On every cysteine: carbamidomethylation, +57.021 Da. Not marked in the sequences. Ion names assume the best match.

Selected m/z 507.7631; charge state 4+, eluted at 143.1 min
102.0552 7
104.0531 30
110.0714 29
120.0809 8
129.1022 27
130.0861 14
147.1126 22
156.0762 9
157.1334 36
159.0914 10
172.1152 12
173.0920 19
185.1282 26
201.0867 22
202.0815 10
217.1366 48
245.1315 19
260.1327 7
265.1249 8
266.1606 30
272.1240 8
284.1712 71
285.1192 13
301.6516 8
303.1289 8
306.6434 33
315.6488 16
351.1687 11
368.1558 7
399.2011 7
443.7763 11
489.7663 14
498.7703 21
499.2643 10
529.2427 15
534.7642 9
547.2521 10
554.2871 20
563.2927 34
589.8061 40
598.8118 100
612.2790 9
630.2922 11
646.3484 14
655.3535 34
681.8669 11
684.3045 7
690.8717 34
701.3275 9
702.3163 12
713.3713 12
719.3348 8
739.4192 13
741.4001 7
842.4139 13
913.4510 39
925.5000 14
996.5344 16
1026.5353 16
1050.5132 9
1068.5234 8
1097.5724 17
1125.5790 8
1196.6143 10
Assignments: 102.06 = imm E | 104.05 = imm M | 110.07 = imm H | 129.10 = y1-H2O | 130.09 = y1-NH3 | 147.11 = y1 | 157.13 = AI-CO internal | 159.09 = imm W | 173.09 = TA internal | 185.13 = AI internal | 201.09 = AE internal | 202.08 = SN internal | 217.14 = a2 | 245.13 = b2 | 266.16 = y2-H2O | 272.12 = AEA internal | 284.17 = y2 | 285.12 = SNT-H2O internal | 303.13 = SNT internal | 399.20 = y3 | 489.77 = y8-H2O++ | 498.77 = y8++ | 529.24 = b5-H2O | 547.25 = b5 | 554.29 = y9-H2O++ | 563.29 = y9++ | 589.81 = y10-H2O++ | 598.81 = y10++ | 630.29 = b6-H2O | 646.35 = y11-H2O++ | 655.35 = y11++ | 681.87 = y12-H2O++ | 690.87 = y12++ | 701.33 = b7-H2O | 702.32 = b7-NH3 | 719.33 = b7 | 739.42 = y6 | 741.40 = y13++ | 925.50 = y7 | 996.53 = y8 | 1125.58 = y9 | 1196.61 = y10
Top candidate: MLSNTTAIAEAWARLDHK
Probability correct: 99%
Elemental formula: C88H142N26O27S
Theoretical neutral mass: 2027.0258 Da
Precursor mass error: -1.3 ppm
Bond coverage: 12 of 17
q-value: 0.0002
Observed mass: 2027.023 Da
Cleavage: one end was not made by the enzyme
Residues the ladder does not order: M1-L2, S3-T5, A13-L15

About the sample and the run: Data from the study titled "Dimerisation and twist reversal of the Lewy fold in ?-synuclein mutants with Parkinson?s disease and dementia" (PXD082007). Derived from Homo sapiens. Protease for the digest: trypsin. Peptides were fragmented with HCD.